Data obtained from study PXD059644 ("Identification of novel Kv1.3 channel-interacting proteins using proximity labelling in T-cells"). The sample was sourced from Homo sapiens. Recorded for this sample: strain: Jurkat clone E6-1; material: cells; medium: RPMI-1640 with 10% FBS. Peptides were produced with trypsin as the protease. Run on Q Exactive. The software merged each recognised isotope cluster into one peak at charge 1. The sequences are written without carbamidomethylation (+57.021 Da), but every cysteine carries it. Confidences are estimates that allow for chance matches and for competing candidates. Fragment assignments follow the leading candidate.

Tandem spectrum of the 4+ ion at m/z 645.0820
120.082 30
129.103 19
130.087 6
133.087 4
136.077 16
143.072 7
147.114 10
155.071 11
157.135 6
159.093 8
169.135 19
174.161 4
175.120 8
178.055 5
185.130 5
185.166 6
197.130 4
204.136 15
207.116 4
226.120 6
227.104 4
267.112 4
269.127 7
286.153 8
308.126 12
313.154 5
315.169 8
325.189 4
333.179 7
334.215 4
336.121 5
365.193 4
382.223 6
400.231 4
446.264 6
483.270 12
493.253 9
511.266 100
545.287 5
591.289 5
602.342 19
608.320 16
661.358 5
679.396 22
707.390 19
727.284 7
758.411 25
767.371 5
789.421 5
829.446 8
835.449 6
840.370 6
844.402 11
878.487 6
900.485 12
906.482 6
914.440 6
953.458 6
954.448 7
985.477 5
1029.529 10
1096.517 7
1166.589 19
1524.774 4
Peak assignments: 147.114 -> y1 +K, 204.136 -> y2 +G, 333.179 -> y3 +E, 446.264 -> y4 +L, 661.358 -> y6 +SQ, 758.411 -> y7 +P, 829.446 -> y8 +A, 900.485 -> y9 +A, 1029.529 -> y10 +E, 1166.589 -> y11 +H, 1524.774 -> y15, 286.153 -> b2 +ER, 511.266 -> b4 +PQ, 608.320 -> b5 +P, 707.390 -> b6 +V, 835.449 -> b7 +Q, 906.482 -> b8 +A, 129.103 -> y1-H2O, 130.087 -> y1-NH3, 315.169 -> y3-H2O, 269.127 -> b2-NH3, 365.193 -> b3-H2O, 493.253 -> b4-H2O, 591.289 -> b5-NH3, 483.270 -> a4, 679.396 -> a6, 878.487 -> a8, 157.135 -> int(AL-CO), 169.135 -> int(PV-CO), 185.130 -> int(AL), 197.130 -> int(PV), 226.120 -> int(PQ), 267.112 -> int(HE), 313.154 -> int(PSQ), 325.189 -> int(QPV), 382.223 -> int(RPQ), 120.082 -> Imm-F
Top hit: ERPQPVQAFSSALHEAAPSQLEGK (0.99)
Molecular formula: C112H177N33O37
Theoretical neutral mass: 2576.2983 Da
Mass error: +0.2 ppm
Explained intensity: 71%
Taxon: Homo sapiens
Observed mass: 2576.299 Da
Residues the ladder does not order: E1-R2, P3-Q4, S10-L13, S19-Q20